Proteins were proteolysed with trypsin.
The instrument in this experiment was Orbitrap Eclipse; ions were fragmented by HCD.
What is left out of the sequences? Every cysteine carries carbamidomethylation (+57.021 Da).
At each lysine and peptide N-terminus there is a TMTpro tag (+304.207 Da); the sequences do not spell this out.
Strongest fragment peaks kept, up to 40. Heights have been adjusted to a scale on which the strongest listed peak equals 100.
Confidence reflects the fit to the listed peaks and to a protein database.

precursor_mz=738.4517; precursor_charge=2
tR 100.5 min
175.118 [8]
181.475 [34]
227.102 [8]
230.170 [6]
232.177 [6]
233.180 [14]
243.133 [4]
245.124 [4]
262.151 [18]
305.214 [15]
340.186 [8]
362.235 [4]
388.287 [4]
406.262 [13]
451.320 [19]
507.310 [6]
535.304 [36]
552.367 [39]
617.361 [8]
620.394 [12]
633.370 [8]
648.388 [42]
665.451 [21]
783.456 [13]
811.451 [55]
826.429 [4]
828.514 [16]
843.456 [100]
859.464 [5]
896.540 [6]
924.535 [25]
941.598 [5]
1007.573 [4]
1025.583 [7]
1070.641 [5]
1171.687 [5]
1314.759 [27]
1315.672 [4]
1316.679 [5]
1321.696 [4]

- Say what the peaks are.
  451.320 [y1 +K] | 552.367 [y2 +T] | 665.451 [y3 +I] | 828.514 [y4 +Y] | 941.598 [y5 +L] | 1070.641 [y6 +E] | 406.262 [b1 +T] | 535.304 [b2 +E] | 648.388 [b3 +L] | 811.451 [b4 +Y] | 924.535 [b5 +I] | 1025.583 [b6 +T] | 1007.573 [b6-H2O] | 507.310 [a2] | 620.394 [a3] | 783.456 [a4] | 896.540 [a5] | 243.133 [internal EL] | 305.214 [whole tag]

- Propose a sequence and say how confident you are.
  TELYITK
Reliability: high

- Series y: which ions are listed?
  y1, y2, y3, y4, y5 and y6.

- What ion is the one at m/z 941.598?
  At m/z 941.598: y5, corresponding to the last 5 residues (LYITK), charge 1+.